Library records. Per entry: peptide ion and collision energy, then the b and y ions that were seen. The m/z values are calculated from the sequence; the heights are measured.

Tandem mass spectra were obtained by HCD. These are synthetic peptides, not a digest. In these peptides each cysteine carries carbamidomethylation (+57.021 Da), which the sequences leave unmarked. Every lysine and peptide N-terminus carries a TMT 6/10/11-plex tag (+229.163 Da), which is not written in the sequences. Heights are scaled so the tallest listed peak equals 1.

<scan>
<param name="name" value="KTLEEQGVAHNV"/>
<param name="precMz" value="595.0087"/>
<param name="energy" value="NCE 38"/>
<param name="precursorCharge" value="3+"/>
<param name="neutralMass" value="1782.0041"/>
<mz_array>232.129 294.218 344.742 369.188 401.284 440.225 465.805 530.326 587.428 594.355 622.866 672.400 707.919 930.602 1059.645 1187.704 1244.725</mz_array>
<intensity_array>0.06 0.02 0.04 0.10 0.05 0.02 0.10 0.14 0.02 0.22 1.00 0.53 0.48 0.01 0.01 0.01 0.02</intensity_array>
<ion>"y2" "b1^2+" "b2^2+" "y3" "b3^2+" "y4" "b4^2+" "b5^2+" "b1" "b6^2+" "b7^2+" "b8^2+" "b9^2+" "b4" "b5" "b6" "b7"</ion>
</scan>

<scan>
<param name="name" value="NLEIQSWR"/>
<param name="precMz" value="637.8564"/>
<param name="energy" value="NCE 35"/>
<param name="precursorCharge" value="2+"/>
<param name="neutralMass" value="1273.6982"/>
<mz_array>175.119 344.213 361.198 448.230 457.297 576.289 586.340 689.373 699.424 818.416 827.482 914.514 931.500</mz_array>
<intensity_array>0.53 0.38 0.12 0.09 0.26 0.08 1.00 0.31 0.40 0.14 0.31 0.20 0.18</intensity_array>
<ion>"y1" "b1" "y2" "y3" "b2" "y4" "b3" "y5" "b4" "y6" "b5" "b6" "y7"</ion>
</scan>

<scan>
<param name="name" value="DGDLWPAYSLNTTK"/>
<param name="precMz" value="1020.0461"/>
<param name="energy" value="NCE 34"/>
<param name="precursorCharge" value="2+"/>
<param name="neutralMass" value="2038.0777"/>
<mz_array>345.197 376.276 402.219 477.323 517.246 578.371 612.345 630.330 692.414 705.385 805.498 816.409 892.530 913.462 984.499 1055.593 1126.631 1147.562 1223.683 1409.763 1522.847</mz_array>
<intensity_array>0.18 0.24 0.03 0.15 1.00 0.12 0.03 0.65 0.18 0.03 0.09 0.68 0.21 0.03 0.09 0.09 0.06 0.06 0.68 0.09 0.06</intensity_array>
<ion>"b1" "y1" "b2" "y2" "b3" "y3" "y9^2+" "b4" "y4" "y10^2+" "y5" "b5" "y6" "b6" "b7" "y7" "y8" "b8" "y9" "y10" "y11"</ion>
</scan>

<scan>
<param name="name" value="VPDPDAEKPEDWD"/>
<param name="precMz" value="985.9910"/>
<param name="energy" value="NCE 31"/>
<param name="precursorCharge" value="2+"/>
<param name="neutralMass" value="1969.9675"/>
<mz_array>329.239 541.318 655.871 661.246 715.836 753.398 768.919 821.875 826.433 919.472 953.478 1018.504 1147.547 1218.584 1430.664 1642.743</mz_array>
<intensity_array>1.00 0.85 0.17 0.08 0.07 0.13 0.07 0.12 0.50 0.07 0.05 0.08 0.02 0.13 0.32 0.17</intensity_array>
<ion>"b1" "b3" "b8^2+" "y5" "y10^2+" "b5" "b10^2+" "y12^2+" "b11^2+" "b12^2+" "b7" "y6" "y7" "y8" "y10" "y12"</ion>
</scan>

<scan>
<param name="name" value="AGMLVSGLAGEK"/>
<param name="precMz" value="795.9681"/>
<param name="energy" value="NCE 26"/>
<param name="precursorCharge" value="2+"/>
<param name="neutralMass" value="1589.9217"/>
<mz_array>301.207 358.229 376.276 489.269 505.318 562.340 602.353 633.377 701.422 746.461 788.454 803.482 845.475 890.514 958.559 989.583 1029.596 1086.618 1102.667 1215.661 1290.729</mz_array>
<intensity_array>0.34 0.15 0.69 0.35 0.08 0.58 0.57 0.39 0.82 0.12 0.62 0.41 0.15 1.00 0.35 0.49 0.39 0.07 0.23 0.34 0.25</intensity_array>
<ion>"b1" "b2" "y1" "b3" "y2" "y3" "b4" "y4" "b5" "y5" "b6" "y6" "b7" "y7" "b8" "y8" "b9" "b10" "y9" "b11" "y11"</ion>
</scan>

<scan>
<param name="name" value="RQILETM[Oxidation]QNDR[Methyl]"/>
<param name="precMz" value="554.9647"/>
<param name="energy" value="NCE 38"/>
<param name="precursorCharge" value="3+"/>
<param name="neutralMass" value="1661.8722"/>
<mz_array>189.135 193.639 257.669 273.635 304.162 314.211 347.153 370.753 386.271 397.677 418.204 435.274 485.798 514.330 546.263 559.315 623.345 627.414 680.366 693.298 737.880 740.498 794.346 869.541 923.389 970.588</mz_array>
<intensity_array>1.00 0.09 0.22 0.01 0.06 0.13 0.03 0.29 0.09 0.02 0.19 0.64 0.26 0.03 0.38 0.09 0.03 0.07 0.05 0.05 0.11 0.06 0.09 0.08 0.05 0.04</intensity_array>
<ion>"y1" "b1^2+" "b2^2+" "y4^2+" "y2" "b3^2+" "y5^2+" "b4^2+" "b1" "y6^2+" "y3" "b5^2+" "b6^2+" "b2" "y4" "b7^2+" "b8^2+" "b3" "b9^2+" "y5" "b10^2+" "b4" "y6" "b5" "y7" "b6"</ion>
</scan>